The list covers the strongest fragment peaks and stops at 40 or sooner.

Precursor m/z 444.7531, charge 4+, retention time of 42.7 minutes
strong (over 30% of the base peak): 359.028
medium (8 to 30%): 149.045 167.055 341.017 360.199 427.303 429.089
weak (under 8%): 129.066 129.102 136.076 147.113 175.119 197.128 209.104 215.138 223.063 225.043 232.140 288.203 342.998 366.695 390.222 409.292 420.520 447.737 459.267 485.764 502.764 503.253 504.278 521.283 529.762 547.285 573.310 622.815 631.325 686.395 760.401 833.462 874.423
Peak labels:
immonium Y 136.076
b5 547.285
y1-H2O 129.102
y1 147.113
Plausible peptides:
1. AKPSYLIDKNLESAVK (prob. 60%)
Precursor neutral mass: 1774.983 Da
Likely also present: AGYAHFLNVQGR, 3+, precursor 444.90. Ions: b2 129.066, y1 175.119, y2 232.140, y3 360.199, y4 459.267, y5 573.310, y6 686.395, y7 833.462, b8 874.423

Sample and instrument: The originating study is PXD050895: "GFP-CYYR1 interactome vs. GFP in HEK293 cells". This sample is of Homo sapiens origin. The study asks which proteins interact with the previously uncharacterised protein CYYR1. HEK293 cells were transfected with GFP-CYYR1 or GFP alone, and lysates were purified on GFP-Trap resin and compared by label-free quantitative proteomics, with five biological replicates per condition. Peptides were generated by digestion with trypsin. Instrument: Q Exactive HF-X (fragmentation by HCD).